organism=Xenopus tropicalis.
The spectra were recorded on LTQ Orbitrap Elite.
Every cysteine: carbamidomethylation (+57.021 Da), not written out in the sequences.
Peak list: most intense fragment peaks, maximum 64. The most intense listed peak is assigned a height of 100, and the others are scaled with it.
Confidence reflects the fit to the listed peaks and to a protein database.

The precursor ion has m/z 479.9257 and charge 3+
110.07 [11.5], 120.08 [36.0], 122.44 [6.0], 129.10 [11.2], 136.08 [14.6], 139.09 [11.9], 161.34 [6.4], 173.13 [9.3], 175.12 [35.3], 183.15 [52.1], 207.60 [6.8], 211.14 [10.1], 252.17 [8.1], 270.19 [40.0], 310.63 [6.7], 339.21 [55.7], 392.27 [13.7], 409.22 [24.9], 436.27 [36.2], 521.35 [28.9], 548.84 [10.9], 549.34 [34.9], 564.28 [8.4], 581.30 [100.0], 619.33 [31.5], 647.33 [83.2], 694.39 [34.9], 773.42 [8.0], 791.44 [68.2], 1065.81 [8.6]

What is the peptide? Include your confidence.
{"RLS[Phospho]PLPLTAAYR": "99%"}

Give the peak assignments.
y1 175.12; y3 409.22; y5 581.30; y6 694.39; y7 791.44; b2 270.19; b5 647.33; y5-NH3 564.28; b3-H3PO4 339.21; b4-H3PO4 436.27; b5-H3PO4 549.34; a5 619.33; int. PL-CO 183.15; int. PL 211.14; Imm-Y 136.08

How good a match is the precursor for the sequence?
We calculate m/z 479.9253, so the error is +0.8 ppm.

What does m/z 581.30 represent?
m/z 581.30 represents y5, namely the last 5 residues (TAAYR), charge 1+.